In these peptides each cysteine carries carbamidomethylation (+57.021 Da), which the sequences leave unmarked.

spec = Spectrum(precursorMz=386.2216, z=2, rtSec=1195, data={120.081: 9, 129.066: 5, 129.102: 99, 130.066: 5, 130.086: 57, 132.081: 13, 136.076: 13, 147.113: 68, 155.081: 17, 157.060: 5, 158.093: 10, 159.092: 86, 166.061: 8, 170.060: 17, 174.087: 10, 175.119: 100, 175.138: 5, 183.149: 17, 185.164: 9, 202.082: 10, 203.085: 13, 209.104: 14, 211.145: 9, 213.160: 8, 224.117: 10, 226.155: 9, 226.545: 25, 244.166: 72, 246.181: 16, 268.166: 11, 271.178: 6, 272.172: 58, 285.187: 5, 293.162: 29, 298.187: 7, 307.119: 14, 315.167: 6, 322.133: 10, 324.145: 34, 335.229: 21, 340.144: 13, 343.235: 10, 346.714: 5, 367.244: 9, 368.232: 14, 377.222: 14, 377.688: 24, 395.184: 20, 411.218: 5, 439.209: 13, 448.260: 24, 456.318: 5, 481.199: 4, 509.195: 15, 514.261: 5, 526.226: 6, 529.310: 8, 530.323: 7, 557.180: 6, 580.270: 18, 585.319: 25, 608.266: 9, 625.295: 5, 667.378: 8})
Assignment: NSNLVPK
Confidence: confident, 98%
Alternatives: none found
PTMs: none | Chemical formula: C33H58N10O11 | Error: -0.0 ppm | Share of listed intensity explained: 28% | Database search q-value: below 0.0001 | Neutral mass: 770.429 Da
Peak assignments: 129.102 is y1-H2O, 244.166 is y2, 147.113 is y1, 130.086 is y1-NH3, 174.087 is a2, 202.082 is b2, 343.235 is y3, 226.155 is y2-H2O, 315.167 is internal SNL, 456.318 is y4

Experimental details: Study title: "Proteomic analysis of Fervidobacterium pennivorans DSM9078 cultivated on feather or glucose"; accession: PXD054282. Biological source: Fervidobacterium pennivorans DSM 9078. Recorded for this sample: strain: DSM 9078; genome: CP003260. Proteins were proteolysed with trypsin. Acquired on Orbitrap Exploris 480.